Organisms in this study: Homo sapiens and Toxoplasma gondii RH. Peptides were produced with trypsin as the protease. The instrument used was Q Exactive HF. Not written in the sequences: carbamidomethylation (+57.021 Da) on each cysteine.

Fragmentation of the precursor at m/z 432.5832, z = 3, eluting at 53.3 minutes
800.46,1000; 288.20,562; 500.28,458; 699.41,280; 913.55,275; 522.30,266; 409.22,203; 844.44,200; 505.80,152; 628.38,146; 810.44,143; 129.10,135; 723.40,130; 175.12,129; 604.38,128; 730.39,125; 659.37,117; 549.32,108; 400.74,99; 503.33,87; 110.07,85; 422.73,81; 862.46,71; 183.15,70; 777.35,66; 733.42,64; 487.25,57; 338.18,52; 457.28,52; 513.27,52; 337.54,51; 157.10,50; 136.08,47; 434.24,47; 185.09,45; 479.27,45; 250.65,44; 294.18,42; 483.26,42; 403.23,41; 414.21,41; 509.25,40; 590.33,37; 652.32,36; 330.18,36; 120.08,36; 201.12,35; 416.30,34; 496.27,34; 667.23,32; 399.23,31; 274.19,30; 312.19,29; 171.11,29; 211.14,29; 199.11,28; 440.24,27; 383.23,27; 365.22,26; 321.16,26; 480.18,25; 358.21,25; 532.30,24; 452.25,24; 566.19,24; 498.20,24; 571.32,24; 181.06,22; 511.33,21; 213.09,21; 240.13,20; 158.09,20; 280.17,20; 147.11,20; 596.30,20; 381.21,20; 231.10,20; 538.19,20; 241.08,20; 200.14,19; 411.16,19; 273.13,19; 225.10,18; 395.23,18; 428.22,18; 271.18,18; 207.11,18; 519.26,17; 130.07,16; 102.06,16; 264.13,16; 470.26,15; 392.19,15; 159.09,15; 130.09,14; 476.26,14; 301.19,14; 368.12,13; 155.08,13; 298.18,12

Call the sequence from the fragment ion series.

Precursor: m/z 432.5832; charge: 3+; neutral mass: 1294.728 Da.

y ions read from the C-terminal end; the starting point is water plus a proton (19.018):
y1 175.12: +156.10 = R
y2 288.20: +113.08 = L/I
y3 403.23: +115.03 = D
y4 500.28: +97.05 = P
y5 628.38: +128.10 = K
y6 699.41: +71.03 = A
y7 800.46: +101.05 = T
y8 913.55: +113.09 = L/I
The gap from the last y ion to the whole peptide (MH+) is 382.19, which corresponds to an unresolved gap

b-ion series, N-terminus onward, starting at 1.007 (a proton):
b2 199.11: +198.10 = a gap consistent with P + T
b? 496.27: +297.16 = an unresolved gap

Joining the ladders at b 199.11 and y 913.55: 184.08 = a gap consistent with P + S

Together the steps give (198.10 Da)(184.08 Da)LTAKPDLR, with each open stretch written as its mass. L = Leu or Ile.

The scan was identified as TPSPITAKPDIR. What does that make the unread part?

TP weighs 198.100, for the gap of 198.10.
SP weighs 184.085, for the gap of 184.08.
Total: 1294.725 Da calculated, 1294.728 Da from the precursor.

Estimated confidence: 0.99
Explained peaks:
* 175.12 = y1 +R
* 288.20 = y2 +I
* 403.23 = y3 +D
* 500.28 = y4 +P
* 250.65 = y4++
* 628.38 = y5 +K
* 699.41 = y6 +A
* 800.46 = y7 +T
* 400.74 = y7++
* 913.55 = y8 +I
* 457.28 = y8++
* 505.80 = y9++ +P
* 337.54 = y9+++
* 549.32 = y10++ +S
* 199.11 = b2 +TP
* 496.27 = b5 +SPI
* 158.09 = y1-NH3
* 271.18 = y2-NH3
* 483.26 = y4-NH3
* 171.11 = a2
* 157.10 = PS-CO internal
* 183.15 = PI-CO internal
* 185.09 = PS internal
* 200.14 = AK internal
* 211.14 = PI internal
* 213.09 = PD internal
* 280.17 = SPI-H2O internal
* 294.18 = PIT-H2O internal
* 298.18 = SPI internal
* 301.19 = TAK internal
* 312.19 = PIT internal
* 383.23 = PITA internal
* 395.23 = PSPI internal
* 399.23 = SPIT internal
* 511.33 = PITAK internal
Likely also present: NWEEETSLKR (3+, m/z 431.22): y3 416.30, y4 503.33, y5 604.38, y6 733.42, y7 862.46